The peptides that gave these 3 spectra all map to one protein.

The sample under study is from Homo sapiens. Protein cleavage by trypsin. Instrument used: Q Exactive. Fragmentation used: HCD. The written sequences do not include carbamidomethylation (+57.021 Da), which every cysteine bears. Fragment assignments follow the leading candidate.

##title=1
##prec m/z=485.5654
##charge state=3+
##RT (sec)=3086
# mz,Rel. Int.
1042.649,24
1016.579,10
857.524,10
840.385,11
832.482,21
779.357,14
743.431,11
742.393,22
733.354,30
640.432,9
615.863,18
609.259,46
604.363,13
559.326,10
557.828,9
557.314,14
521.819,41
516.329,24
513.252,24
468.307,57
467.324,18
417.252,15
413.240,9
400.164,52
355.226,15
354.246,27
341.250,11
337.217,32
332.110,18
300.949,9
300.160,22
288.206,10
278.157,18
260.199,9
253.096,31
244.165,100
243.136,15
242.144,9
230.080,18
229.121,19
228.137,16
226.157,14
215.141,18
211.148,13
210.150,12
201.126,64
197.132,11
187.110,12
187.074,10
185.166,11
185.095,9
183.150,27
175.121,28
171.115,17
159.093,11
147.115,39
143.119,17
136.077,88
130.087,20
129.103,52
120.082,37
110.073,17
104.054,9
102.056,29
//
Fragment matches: 147.12 -> y(1), 278.16 -> y(2), 609.26 -> y(5), 779.36 -> y(7), 253.10 -> b(2), 400.16 -> b(3), 513.25 -> b(4), 129.10 -> y(1)-H2O, 130.09 -> y(1)-NH3, 332.11 -> internal SDE, 102.06 -> Imm-E, 104.05 -> Imm-M, 110.07 -> Imm-H, 120.08 -> Imm-F, 136.08 -> Imm-Y
Putative peptide: DHFLYGLSDEMK
Match confidence: 0.99

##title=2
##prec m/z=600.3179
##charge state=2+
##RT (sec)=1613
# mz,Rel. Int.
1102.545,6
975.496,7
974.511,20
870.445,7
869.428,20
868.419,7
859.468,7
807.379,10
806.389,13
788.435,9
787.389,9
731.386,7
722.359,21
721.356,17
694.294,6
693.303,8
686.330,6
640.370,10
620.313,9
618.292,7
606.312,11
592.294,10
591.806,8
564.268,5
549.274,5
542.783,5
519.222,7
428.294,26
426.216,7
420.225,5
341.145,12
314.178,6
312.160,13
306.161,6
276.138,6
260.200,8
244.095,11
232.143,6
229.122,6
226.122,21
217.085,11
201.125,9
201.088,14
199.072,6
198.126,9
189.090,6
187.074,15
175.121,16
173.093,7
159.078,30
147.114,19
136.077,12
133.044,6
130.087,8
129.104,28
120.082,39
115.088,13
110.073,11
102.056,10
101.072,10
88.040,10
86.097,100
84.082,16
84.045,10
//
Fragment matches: 147.11 -> y(1), 260.20 -> y(2), 428.29 -> y(4), 788.44 -> y(7), 859.47 -> y(8), 974.51 -> y(9), 1102.55 -> y(10), 226.12 -> b(2), 341.15 -> b(3), 129.10 -> y(1)-H2O, 130.09 -> y(1)-NH3, 542.78 -> y(10)-H2O²⁺, 198.13 -> a(2), 591.81 -> precursor-NH3²⁺, 84.05 -> Imm-Q-NH3, 84.08 -> Imm-K-NH3, 86.10 -> Imm-L/I, 88.04 -> Imm-D, 101.07 -> Imm-Q, 133.04 -> Imm-C(cam)
Putative peptide: PQDASCLPALK
Match confidence: 0.99

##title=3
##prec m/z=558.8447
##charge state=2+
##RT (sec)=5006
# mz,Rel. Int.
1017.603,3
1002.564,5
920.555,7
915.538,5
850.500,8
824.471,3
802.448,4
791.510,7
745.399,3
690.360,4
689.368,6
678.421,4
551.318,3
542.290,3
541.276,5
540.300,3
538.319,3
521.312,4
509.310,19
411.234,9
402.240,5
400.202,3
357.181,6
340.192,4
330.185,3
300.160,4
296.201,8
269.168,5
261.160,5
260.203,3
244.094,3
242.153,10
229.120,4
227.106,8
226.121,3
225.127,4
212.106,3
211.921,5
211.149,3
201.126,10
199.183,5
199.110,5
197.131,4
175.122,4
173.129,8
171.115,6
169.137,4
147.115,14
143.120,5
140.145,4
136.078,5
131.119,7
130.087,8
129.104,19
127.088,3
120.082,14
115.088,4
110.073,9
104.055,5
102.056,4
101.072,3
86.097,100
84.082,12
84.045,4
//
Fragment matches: 147.12 -> y(1), 678.42 -> y(6), 791.51 -> y(7), 920.56 -> y(8), 1017.60 -> y(9), 509.31 -> y(9)²⁺, 197.13 -> b(2), 129.10 -> y(1)-H2O, 130.09 -> y(1)-NH3, 169.14 -> a(2), 340.19 -> internal PEL, 84.05 -> Imm-E-H2O, 84.08 -> Imm-K-NH3, 86.10 -> Imm-L/I, 102.06 -> Imm-E, 120.08 -> Imm-F
Putative peptide: VPELFLTAVK
Match confidence: 0.99

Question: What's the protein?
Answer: Presequence protease, mitochondrial (PITRM1, Q5JRX3).

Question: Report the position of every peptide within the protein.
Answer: VPELFLTAVK (57-66), PQDASCLPALK (551-561), DHFLYGLSDEMK (975-986).

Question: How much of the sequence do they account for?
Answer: That is 33 of 1037 residues, so 3%.